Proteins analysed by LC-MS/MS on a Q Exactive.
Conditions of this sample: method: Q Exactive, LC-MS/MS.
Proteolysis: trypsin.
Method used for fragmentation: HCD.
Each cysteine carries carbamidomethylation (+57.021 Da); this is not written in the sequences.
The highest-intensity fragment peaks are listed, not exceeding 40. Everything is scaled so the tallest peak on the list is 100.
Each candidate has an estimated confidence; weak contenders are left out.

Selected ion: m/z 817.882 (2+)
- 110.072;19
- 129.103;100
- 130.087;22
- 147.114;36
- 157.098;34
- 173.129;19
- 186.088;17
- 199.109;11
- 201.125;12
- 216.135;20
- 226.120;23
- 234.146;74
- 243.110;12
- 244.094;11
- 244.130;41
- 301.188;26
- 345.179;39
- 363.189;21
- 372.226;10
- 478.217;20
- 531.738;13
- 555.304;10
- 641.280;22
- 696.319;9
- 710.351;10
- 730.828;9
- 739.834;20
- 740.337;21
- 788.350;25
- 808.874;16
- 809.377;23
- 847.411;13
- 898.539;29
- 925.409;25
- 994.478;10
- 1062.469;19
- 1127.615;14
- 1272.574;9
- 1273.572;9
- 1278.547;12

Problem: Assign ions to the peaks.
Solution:
147.11 → y1
234.15 → y2
363.19 → y3
478.22 → y4
641.28 → y5
788.35 → y6
925.41 → y7
1062.47 → y8
531.74 → y8^2
1278.55 → y10
696.32 → y11^2
739.83 → y12^2
157.10 → b2
244.13 → b3
710.35 → b7
847.41 → b8
994.48 → b9
1272.57 → b11
130.09 → y1-NH3
345.18 → y3-H2O
730.83 → y12-H2O^2
226.12 → b3-H2O
129.10 → a2
216.14 → a3
808.87 → precursor-H2O^2
173.13 → int SL-CO
201.13 → int SL
110.07 → immonium H
740.34 → y12^2 M+1
809.38 → precursor-H2O^2 M+1
1273.57 → b11 M+1

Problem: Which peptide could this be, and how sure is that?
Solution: GVSLTN(+0.98)HHFYDESK
Match confidence: 0.99

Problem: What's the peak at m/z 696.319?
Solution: Ion y11^2 is the peak at m/z 696.319: the last 11 residues (LTNHHFYDESK), charge 2+.

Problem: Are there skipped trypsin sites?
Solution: There are none.

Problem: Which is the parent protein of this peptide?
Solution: Glucosidase 2 subunit beta (PRKCSH, P14314), residues 22 to 35.